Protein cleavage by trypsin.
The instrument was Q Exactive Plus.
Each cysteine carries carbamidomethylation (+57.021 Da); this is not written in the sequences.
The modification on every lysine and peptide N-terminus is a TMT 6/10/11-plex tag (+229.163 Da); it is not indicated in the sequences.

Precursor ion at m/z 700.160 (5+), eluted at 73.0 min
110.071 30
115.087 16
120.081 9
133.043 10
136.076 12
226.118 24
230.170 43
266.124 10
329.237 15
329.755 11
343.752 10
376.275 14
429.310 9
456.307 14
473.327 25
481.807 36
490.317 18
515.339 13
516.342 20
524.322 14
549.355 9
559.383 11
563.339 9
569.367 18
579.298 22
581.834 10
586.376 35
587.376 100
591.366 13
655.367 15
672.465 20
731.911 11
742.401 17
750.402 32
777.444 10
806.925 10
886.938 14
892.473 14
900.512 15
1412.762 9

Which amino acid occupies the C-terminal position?
Lysine, K.

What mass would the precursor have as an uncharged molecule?
3495.764 Da, i.e. (m/z − 1.00728) × 5.

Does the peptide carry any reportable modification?
No, there is none to report.

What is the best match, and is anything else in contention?
KLFDYCDVPQCESSFDCGKPK (firm)

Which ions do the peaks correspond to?
| m/z | ion |
|---|---|
| 120.081 | immonium F |
| 133.043 | immonium C(cam) |
| 136.076 | immonium Y |
| 230.170 | tag ion |
| 376.275 | y1 |
| 473.327 | y2 |
| 481.807 | b4^2 |
| 524.322 | y5^2 |
| 563.339 | b5^2 |
| 581.834 | y6^2 |
| 655.367 | y7^2 |
| 742.401 | y9^2 |
| 750.402 | b8^2 |
| 806.925 | y10^2 |
| 886.938 | y11^2 |

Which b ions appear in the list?
b4, b5 and b8.

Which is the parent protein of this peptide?
Plasminogen (PLG, E1B726), residues 568 to 588.

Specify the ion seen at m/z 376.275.
The ion y1 accounts for m/z 376.275: the last residue (K), charge 1+.

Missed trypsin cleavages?
Missed cleavage count: 1; located after K1.